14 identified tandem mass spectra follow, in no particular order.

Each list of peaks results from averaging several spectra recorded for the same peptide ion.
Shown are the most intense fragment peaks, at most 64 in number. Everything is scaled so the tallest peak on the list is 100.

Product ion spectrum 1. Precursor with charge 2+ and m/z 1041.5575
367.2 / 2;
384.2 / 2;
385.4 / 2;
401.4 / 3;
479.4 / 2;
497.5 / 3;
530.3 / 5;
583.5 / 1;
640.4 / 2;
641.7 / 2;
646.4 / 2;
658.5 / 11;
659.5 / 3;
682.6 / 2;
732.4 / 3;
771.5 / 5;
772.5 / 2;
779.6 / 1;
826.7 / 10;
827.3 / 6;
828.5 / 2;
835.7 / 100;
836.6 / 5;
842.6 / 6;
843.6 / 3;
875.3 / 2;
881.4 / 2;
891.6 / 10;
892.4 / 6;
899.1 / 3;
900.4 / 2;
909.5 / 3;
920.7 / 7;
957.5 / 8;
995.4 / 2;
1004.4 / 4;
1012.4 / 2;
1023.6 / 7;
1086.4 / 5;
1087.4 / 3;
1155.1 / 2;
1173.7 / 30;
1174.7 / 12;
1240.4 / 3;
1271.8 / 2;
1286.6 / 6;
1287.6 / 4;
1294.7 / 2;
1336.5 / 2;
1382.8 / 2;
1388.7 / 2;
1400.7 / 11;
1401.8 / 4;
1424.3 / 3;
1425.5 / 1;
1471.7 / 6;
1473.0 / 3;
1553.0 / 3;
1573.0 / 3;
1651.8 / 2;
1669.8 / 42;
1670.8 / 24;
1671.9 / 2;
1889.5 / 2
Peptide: ELGIPTANISEDAIQELLR (0.99)
Molecular formula: C90H152N24O32
Bonds covered: 13 of 18
Protein's organism: Schizosaccharomyces pombe
Identified fragments:
y15^2: 835.7
y15: 1669.8
y10: 1173.7
y15 iso1: 1670.8
y10 iso1: 1174.7
y12: 1400.7
y5: 658.5
b9-H2O: 891.6
y15-H2O^2: 826.7
y8: 957.5
y17^2: 920.7
y11: 1286.6
y7: 842.6
y13: 1471.7
y9: 1086.4
y6: 771.5
y4: 530.3
y11 iso1: 1287.6
y12 iso1: 1401.8
y5 iso1: 659.5
b12: 1240.4
y7 iso1: 843.6
b9: 909.5
b15: 1553.0
y3: 401.4
y9 iso1: 1087.4
a9: 881.4
y6 iso1: 772.5

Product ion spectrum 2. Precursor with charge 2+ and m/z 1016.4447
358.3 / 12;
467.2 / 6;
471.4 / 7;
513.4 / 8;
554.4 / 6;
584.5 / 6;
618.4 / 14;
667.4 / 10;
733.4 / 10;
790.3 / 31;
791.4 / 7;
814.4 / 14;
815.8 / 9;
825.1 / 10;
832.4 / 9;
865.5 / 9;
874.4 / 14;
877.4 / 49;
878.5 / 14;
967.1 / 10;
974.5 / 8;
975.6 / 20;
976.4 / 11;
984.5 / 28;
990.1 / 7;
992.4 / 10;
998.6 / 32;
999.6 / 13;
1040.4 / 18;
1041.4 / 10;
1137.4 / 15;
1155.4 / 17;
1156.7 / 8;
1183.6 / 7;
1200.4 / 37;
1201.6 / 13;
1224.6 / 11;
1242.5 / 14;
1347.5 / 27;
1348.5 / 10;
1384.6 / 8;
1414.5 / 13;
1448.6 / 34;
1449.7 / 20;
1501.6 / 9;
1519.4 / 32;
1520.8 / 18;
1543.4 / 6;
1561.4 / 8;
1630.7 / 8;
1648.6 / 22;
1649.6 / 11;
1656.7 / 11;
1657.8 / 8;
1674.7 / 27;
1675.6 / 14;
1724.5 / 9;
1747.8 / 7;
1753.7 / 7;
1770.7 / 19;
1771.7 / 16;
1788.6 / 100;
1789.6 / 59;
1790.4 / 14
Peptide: AGGVVEATM(ox)C(cam)YSGDM(ox)LNPK (0.99)
Molecular formula: C83H134N22O31S3
Bonds covered: 14 of 18
Protein's organism: Schizosaccharomyces pombe
Identified fragments:
b17: 1788.6
b17 iso1: 1789.6
y8: 877.4
y10: 1200.4
y12: 1448.6
y13: 1519.4
y7: 790.3
y11: 1347.5
b16: 1674.7
y14: 1648.6
y12 iso1: 1449.7
b17-H2O: 1770.7
y9: 1040.4
b11: 1155.4
b17-H2O iso1: 1771.7
b11-H2O: 1137.4
b12: 1242.5
b16 iso1: 1675.6
y8 iso1: 878.5
y5: 618.4
y15^2: 874.4
b9-H2O: 814.4
y10 iso1: 1201.6
b14: 1414.5
b16-H2O: 1656.7
y14 iso1: 1649.6
y11 iso1: 1348.5
y14^2: 825.1
y9 iso1: 1041.4
y6: 733.4
b10: 992.4
b8-H2O: 667.4
b9: 832.4
y13-H2O: 1501.6
y14-H2O^2: 815.8
y15-H2O^2: 865.5
b16-H2O iso1: 1657.8
b15: 1561.4
y7 iso1: 791.4
y15: 1747.8
y10-NH3: 1183.6
y4: 471.4
b15-H2O: 1543.4

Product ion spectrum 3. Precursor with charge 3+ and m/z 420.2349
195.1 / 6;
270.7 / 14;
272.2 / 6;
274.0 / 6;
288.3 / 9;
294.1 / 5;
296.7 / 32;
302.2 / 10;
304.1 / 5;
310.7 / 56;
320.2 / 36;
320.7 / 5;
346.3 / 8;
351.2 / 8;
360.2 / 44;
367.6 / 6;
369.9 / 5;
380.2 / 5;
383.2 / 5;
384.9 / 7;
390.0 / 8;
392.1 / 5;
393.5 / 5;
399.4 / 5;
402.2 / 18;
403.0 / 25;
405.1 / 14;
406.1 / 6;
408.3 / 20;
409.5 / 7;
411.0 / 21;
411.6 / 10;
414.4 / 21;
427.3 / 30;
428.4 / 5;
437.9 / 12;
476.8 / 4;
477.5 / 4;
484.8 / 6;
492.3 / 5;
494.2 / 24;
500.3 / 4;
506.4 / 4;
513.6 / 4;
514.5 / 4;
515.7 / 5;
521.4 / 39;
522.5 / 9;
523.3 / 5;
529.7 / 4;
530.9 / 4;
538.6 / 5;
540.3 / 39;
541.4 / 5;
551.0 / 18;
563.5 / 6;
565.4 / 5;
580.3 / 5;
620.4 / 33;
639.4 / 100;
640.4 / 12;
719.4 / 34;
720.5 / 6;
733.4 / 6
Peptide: GHINVVVIGHVD (0.99)
Molecular formula: C56H91N17O16
Bonds covered: 6 of 11
Identified fragments:
y6: 639.4
b6^2: 310.7
b7^2: 360.2
b5: 521.4
y5: 540.3
y6^2: 320.2
b7: 719.4
b6: 620.4
y4: 427.3
precursor-H2O^3: 414.4
y5^2: 270.7
y6 iso1: 640.4
b5 iso1: 522.5
b7 iso1: 720.5
b2: 195.1
b11^2: 563.5
y5 iso1: 541.4
y4 iso1: 428.4

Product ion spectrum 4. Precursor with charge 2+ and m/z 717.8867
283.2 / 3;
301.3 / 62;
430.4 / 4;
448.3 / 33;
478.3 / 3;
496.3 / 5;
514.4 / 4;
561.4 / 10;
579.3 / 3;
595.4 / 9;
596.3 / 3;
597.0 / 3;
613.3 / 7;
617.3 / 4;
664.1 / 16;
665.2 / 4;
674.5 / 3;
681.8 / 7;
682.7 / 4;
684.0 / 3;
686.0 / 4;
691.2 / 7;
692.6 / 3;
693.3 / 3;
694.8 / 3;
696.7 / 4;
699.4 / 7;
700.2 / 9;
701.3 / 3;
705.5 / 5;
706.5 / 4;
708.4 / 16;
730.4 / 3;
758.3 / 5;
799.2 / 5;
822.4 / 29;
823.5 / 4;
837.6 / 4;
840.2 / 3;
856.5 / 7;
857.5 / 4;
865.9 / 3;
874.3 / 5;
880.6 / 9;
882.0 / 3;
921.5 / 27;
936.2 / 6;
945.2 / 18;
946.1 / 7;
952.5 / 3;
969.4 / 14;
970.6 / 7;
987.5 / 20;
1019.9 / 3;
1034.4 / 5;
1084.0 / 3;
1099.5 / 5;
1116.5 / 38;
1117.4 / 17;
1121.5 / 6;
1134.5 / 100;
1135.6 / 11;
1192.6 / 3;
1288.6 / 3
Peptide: ELASLVNFLM(ox)PGK (0.99)
Molecular formula: C65H107N15O19S
Bonds covered: 8 of 12
Protein's organism: Schizosaccharomyces pombe
Identified fragments:
b10: 1134.5
y3: 301.3
b10-H2O: 1116.5
y4: 448.3
y7: 822.4
y8: 921.5
b9: 987.5
b10-H2O iso1: 1117.4
y6: 708.4
b9-H2O: 969.4
b10 iso1: 1135.6
y5: 561.4
b6-H2O: 595.4
b8-H2O: 856.5
a7: 699.4
b6: 613.3
y10: 1121.5
b5-H2O: 496.3
b5: 514.4
y7 iso1: 823.5
b6-H2O iso1: 596.3
y11^2: 597.0
y11: 1192.6
y3-H2O: 283.2

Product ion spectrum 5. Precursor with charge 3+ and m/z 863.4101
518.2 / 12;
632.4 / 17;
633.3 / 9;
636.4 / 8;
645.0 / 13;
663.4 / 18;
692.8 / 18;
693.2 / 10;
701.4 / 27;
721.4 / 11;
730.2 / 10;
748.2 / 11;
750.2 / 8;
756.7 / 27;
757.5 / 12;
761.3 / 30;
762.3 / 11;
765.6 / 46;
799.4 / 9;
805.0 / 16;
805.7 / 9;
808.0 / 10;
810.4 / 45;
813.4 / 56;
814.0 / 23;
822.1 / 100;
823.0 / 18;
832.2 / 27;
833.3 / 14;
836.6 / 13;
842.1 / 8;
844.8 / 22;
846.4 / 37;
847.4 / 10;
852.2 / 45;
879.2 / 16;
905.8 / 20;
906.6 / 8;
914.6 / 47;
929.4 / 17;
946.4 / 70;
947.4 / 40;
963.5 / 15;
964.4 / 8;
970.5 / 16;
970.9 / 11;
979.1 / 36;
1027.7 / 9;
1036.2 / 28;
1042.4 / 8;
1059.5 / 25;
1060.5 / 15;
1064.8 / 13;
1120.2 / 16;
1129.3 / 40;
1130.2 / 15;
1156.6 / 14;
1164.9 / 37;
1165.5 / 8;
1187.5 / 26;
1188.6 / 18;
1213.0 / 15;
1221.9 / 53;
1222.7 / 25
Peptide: GHLQNISNNYM(ox)IGAINAENGEANK (0.99)
Molecular formula: C107H170N34O39S
Bonds covered: 12 of 23
Protein's organism: Schizosaccharomyces pombe
Identified fragments:
b15^2: 822.1
y9: 946.4
b23^2: 1221.9
b17^2: 914.6
b14^2: 765.6
y9 iso1: 947.4
b21^2: 1129.3
b22^2: 1164.9
b8-H2O: 846.4
b18^2: 979.1
y7: 761.3
b19^2: 1036.2
b12^2: 701.4
y8: 832.2
y12: 1187.5
y10: 1059.5
y12 iso1: 1188.6
b6: 663.4
y9-NH3: 929.4
y6: 632.4
y10 iso1: 1060.5
y18^2: 963.5
y8 iso1: 833.3
b11^2: 645.0
y5: 518.2
y7 iso1: 762.3
y6 iso1: 633.3
y10-NH3: 1042.4

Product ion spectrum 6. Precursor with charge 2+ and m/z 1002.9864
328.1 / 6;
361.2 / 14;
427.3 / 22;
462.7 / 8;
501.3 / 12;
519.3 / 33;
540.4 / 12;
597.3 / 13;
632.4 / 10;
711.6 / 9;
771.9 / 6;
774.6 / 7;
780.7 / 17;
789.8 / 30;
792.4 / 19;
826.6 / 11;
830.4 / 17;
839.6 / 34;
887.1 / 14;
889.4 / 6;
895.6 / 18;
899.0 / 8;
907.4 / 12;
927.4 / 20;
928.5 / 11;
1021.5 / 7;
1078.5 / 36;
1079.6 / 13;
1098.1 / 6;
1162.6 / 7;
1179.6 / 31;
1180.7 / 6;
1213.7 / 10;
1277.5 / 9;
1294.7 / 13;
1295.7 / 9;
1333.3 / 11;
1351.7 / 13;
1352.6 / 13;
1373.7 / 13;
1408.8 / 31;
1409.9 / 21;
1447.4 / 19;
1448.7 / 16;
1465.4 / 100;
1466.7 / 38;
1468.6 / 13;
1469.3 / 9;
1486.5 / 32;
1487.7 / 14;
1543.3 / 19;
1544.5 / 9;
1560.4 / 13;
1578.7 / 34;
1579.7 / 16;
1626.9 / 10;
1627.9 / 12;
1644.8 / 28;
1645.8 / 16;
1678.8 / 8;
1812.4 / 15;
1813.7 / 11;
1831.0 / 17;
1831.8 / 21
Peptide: DVIVIGGGDTGNDC(cam)LGTSVR (0.99)
Molecular formula: C81H137N25O32S
Bonds covered: 15 of 19
Protein's organism: Schizosaccharomyces pombe
Identified fragments:
y15: 1465.4
y10: 1078.5
y17^2: 839.6
y16: 1578.7
y5: 519.3
b15: 1486.5
y11: 1179.6
y14: 1408.8
y16^2: 789.8
b17: 1644.8
b4: 427.3
y14 iso1: 1409.9
b19 iso1: 1831.8
b10: 927.4
y7: 792.4
b19: 1831.0
b17 iso1: 1645.8
y16 iso1: 1579.7
y15-NH3: 1448.7
y18-H2O^2: 887.1
y3: 361.2
b15 iso1: 1487.7
b6: 597.3
y13 iso1: 1352.6
y10 iso1: 1079.6
y12: 1294.7
b15-H2O: 1468.6
y13: 1351.7
b14: 1373.7
b5: 540.4
y5-H2O: 501.3
y8: 907.4
b10 iso1: 928.5
b9: 826.6
b19-NH3: 1813.7
b13: 1213.7
y6: 632.4
y12 iso1: 1295.7
y12-NH3: 1277.5
b8: 711.6
y11-NH3: 1162.6
y9: 1021.5
y7-H2O: 774.6
y11 iso1: 1180.7
b3: 328.1
y8-H2O: 889.4

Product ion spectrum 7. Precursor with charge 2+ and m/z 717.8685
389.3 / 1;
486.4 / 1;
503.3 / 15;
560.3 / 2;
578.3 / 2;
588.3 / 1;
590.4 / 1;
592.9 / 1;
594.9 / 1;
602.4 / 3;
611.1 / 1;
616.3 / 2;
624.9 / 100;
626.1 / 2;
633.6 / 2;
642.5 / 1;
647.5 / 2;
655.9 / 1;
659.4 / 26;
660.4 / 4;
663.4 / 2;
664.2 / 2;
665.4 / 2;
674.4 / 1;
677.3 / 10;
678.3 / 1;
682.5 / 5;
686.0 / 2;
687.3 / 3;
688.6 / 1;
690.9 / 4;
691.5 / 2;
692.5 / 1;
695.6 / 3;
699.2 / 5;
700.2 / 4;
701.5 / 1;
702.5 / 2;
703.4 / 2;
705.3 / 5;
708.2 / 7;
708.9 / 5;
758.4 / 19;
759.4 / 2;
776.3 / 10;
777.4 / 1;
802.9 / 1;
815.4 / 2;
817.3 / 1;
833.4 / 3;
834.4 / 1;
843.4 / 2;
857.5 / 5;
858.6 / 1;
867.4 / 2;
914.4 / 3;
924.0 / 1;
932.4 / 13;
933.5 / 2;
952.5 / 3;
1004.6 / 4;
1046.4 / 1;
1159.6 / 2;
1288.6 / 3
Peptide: DAPM(ox)FVVGVNLEK (0.99)
Molecular formula: C64H103N15O20S
Bonds covered: 9 of 12
Protein's organism: Schizosaccharomyces pombe
Identified fragments:
y11^2: 624.9
y6: 659.4
y7: 758.4
y4: 503.3
b9: 932.4
b7: 776.3
b6: 677.3
y8: 857.5
precursor-H2O^2: 708.9
y9: 1004.6
y5: 602.4
b12: 1288.6
b8: 833.4
b9-H2O: 914.4
b11: 1159.6
y7 iso1: 759.4
b9 iso1: 933.5
b7 iso1: 777.4
b6 iso1: 678.3
y8 iso1: 858.6
b8 iso1: 834.4

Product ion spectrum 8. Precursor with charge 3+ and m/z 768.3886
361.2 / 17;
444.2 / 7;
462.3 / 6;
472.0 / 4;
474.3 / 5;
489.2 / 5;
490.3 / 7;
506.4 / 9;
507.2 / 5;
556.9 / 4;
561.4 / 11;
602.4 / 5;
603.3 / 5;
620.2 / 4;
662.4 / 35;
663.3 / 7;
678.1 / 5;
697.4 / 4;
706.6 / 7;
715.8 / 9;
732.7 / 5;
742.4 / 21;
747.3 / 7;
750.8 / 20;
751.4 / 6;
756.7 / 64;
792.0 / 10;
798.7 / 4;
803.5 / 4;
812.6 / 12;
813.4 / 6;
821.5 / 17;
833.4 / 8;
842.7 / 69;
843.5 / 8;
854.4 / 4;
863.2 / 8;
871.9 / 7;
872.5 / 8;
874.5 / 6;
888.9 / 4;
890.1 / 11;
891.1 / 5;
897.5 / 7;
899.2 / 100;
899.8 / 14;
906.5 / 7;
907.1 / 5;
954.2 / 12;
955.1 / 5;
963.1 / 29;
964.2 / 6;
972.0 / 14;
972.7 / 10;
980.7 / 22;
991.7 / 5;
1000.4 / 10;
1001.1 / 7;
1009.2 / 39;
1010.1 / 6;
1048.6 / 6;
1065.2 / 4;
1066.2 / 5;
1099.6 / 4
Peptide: DGNGYITVEELTHVLTSLGER (0.99)
Molecular formula: C99H159N27O36
Bonds covered: 16 of 20
Protein's organism: Schizosaccharomyces pombe
Identified fragments:
y16^2: 899.2
y15^2: 842.7
y18^2: 1009.2
y6: 662.4
b18-H2O^2: 963.1
y17^2: 980.7
y13^2: 742.4
b15^2: 821.5
y3: 361.2
b15-H2O^2: 812.6
y16-H2O^2: 890.1
y5: 561.4
b19^2 or y18-H2O^2: 1000.4
y14^2: 792.0
y9^2: 506.4
b13^2: 715.8
y6 iso1: 663.3
y8: 874.5
y12^2: 678.1
y19^2: 1066.2
y4: 474.3
b6: 620.2
y10^2: 556.9
b20^2: 1065.2

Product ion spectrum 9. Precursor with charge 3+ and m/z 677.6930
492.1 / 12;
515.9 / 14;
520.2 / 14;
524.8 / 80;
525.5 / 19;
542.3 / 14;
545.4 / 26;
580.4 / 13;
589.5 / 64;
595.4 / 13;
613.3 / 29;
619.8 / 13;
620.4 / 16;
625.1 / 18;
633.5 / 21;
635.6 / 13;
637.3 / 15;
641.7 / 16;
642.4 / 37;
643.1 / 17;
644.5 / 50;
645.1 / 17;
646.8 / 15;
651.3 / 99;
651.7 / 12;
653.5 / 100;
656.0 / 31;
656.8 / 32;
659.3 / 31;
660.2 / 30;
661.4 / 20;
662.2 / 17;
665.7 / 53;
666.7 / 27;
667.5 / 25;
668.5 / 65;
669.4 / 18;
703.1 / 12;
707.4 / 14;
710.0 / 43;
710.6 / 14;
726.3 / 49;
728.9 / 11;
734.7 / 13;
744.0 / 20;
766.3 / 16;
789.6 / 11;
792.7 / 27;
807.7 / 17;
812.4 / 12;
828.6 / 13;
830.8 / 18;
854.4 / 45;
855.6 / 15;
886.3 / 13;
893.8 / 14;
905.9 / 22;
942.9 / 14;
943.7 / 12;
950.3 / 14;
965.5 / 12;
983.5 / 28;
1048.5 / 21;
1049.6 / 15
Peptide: EEIQLLQEPGSYVGEVIK (0.99)
Molecular formula: C91H147N21O31
Bonds covered: 6 of 17
Protein's organism: Schizosaccharomyces pombe
Identified fragments:
y12^2: 653.5
y10^2: 524.8
y11^2: 589.5
y6: 644.5
b6: 726.3
b7: 854.4
y13^2: 710.0
b5: 613.3
b8: 983.5
y5: 545.4
y10: 1048.5
b13^2: 744.0
y10 iso1: 1049.6
b7 iso1: 855.6
b8-H2O: 965.5

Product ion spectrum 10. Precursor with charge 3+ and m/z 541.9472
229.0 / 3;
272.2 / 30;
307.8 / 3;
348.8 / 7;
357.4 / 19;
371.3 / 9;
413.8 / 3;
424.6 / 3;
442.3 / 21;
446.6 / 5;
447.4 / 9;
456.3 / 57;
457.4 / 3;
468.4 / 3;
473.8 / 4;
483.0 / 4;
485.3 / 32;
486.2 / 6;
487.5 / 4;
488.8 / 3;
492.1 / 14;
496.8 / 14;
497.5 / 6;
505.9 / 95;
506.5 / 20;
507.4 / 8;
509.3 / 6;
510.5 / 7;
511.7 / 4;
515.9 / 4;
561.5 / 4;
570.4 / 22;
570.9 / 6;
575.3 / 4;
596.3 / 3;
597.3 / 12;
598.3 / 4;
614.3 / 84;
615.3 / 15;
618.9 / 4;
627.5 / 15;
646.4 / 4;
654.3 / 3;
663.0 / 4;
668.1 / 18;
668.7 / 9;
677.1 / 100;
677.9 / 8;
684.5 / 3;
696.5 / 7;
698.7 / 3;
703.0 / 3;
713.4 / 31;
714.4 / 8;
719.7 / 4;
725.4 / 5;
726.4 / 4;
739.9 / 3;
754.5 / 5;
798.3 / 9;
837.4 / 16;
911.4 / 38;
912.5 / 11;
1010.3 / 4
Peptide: GM(ox)AHITGGGLVENVPR (0.99)
Molecular formula: C68H114N22O22S
Bonds covered: 8 of 15
Protein's organism: Schizosaccharomyces pombe
Identified fragments:
b14^2: 677.1
b11^2: 505.9
y5: 614.3
b10^2: 456.3
b10: 911.4
y4: 485.3
y6: 713.4
y2: 272.2
b12^2: 570.4
y8^2: 442.3
y6^2: 357.4
b14-H2O^2: 668.1
b13^2: 627.5
y5 iso1: 615.3
b11-H2O^2: 496.8
y5-NH3 or y12-H2O^2: 597.3
b10 iso1: 912.5
b10-H2O^2: 447.4
y3: 371.3
b9: 798.3
y6 iso1: 714.4
y4 iso1: 486.2
b15^2: 725.4
y5-H2O: 596.3
y7^2: 413.8

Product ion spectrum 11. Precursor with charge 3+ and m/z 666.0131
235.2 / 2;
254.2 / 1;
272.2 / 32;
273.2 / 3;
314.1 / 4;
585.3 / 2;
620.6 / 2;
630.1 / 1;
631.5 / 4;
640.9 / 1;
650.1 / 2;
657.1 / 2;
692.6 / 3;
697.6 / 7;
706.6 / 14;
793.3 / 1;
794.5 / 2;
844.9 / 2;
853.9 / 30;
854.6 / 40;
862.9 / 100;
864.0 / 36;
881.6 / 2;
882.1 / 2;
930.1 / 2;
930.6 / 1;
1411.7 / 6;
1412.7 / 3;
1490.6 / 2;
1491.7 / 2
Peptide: HPELALATVDHNIPTDPR (0.90)
Molecular formula: C87H138N26O28
Bonds covered: 5 of 17
Protein's organism: Schizosaccharomyces pombe
Identified fragments:
b16^2: 862.9
y2: 272.2
b16-H2O^2: 853.9
b13^2: 706.6
b13-H2O^2: 697.6
b13: 1411.7
b13 iso1: 1412.7
y7-H2O: 794.5
y17^2: 930.1
b12^2: 650.1
b2: 235.2
y5: 585.3

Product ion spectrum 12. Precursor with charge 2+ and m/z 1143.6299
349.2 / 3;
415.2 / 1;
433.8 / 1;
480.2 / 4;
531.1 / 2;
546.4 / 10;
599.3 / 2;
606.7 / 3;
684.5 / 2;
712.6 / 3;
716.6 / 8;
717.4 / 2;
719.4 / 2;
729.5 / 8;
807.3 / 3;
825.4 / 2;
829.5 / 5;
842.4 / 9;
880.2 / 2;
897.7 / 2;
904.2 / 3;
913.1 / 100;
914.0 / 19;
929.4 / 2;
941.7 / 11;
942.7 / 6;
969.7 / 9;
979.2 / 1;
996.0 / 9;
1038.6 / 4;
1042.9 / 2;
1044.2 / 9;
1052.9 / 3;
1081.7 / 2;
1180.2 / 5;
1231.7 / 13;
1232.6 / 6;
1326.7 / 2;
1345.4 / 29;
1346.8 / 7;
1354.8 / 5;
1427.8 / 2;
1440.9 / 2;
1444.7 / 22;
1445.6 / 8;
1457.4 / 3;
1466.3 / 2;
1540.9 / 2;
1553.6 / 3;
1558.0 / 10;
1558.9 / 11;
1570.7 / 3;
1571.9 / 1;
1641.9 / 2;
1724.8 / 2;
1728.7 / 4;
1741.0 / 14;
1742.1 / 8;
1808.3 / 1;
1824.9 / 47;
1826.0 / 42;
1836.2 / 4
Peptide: GQYIPGLLVNGMDVLAVLQASK (0.90)
Molecular formula: C103H172N26O30S
Bonds covered: 10 of 21
Protein's organism: Schizosaccharomyces pombe
Identified fragments:
y18^2: 913.1
y18: 1824.9
y18 iso1: 1826.0
y14: 1444.7
b17: 1741.0
y12: 1231.7
b9: 941.7
y15 iso1: 1558.9
y5: 546.4
y15: 1558.0
y19^2: 969.7
b8: 842.4
b7: 729.5
b17 iso1: 1742.1
y7: 716.6
y14 iso1: 1445.6
y12 iso1: 1232.6
b9 iso1: 942.7
y8: 829.5
b10-NH3: 1038.6
b18-H2O: 1836.2
b7-NH3: 712.6
b3: 349.2
y18-H2O^2: 904.2
b15: 1570.7
b16: 1641.9
b6-NH3: 599.3
y7 iso1: 717.4
y15-NH3: 1540.9
b8-NH3: 825.4
b14-NH3: 1440.9

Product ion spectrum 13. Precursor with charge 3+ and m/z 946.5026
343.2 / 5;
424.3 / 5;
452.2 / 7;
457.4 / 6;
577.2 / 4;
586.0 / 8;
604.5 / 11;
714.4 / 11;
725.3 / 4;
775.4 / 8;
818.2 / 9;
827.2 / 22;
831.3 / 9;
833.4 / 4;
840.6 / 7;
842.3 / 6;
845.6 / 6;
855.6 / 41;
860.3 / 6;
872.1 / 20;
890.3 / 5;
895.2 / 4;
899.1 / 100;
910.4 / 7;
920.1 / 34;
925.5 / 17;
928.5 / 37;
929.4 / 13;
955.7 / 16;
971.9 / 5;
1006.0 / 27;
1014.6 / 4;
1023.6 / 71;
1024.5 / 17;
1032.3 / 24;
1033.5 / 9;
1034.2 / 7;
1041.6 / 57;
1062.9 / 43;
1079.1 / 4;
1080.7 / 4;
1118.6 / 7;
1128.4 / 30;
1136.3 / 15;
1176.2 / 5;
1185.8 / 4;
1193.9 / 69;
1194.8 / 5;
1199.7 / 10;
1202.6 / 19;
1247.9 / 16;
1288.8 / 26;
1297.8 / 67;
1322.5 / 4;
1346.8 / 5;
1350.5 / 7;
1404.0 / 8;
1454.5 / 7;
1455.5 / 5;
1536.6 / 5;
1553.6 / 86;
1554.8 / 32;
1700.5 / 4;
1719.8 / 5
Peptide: E(pyro)LAGVDFLTISPALLEQLNNSTDAVPK (0.90)
Molecular formula: C127H205N31O42
Bonds covered: 10 of 26
Protein's organism: Schizosaccharomyces pombe
Identified fragments:
y17^2: 899.1
b10-H2O: 1023.6
y22^2: 1193.9
b25^2: 1297.8
b10: 1041.6
y20^2: 1062.9
y16^2: 855.6
b9: 928.5
b11: 1128.4
y19^2: 1006.0
b25-H2O^2: 1288.8
b8: 827.2
b10-H2O iso1: 1024.5
b24^2: 1247.9
y18^2: 955.7
y21^2: 1136.3
b9 iso1: 929.4
b7: 714.4
y8: 831.3
b9-H2O: 910.4
b5: 452.2
y3: 343.2

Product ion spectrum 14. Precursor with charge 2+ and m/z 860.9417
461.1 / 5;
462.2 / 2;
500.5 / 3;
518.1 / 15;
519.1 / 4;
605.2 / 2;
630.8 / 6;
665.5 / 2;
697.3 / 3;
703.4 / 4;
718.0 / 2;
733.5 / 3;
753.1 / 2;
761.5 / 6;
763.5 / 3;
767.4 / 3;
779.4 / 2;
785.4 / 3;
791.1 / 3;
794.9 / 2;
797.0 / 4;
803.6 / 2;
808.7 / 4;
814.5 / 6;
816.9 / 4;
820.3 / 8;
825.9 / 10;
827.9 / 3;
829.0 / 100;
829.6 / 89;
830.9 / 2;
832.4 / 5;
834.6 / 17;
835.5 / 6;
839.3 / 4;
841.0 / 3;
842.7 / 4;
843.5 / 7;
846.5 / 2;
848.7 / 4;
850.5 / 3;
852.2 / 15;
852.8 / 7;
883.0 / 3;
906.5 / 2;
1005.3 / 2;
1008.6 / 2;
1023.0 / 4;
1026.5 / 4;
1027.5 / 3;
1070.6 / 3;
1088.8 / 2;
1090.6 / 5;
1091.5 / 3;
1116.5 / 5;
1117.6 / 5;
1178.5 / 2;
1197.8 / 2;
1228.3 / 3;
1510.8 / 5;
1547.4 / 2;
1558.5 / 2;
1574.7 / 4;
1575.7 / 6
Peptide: C(pyrocam)LGFGLSLERPTM(ox)IK (0.90)
Bonds covered: 6 of 14
Protein's organism: Schizosaccharomyces pombe
Identified fragments:
b5: 518.1
precursor-H2O^2: 852.2
y6: 761.5
y11^2: 630.8
b4: 461.1
b10: 1116.5
y9: 1090.6
b14: 1574.7
b5 iso1: 519.1
y9 iso1: 1091.5
y5: 605.2

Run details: Sample organism: Schizosaccharomyces pombe. Ion dissociation was performed by CID. MS2 resolution: low (0.5 m/z tolerance).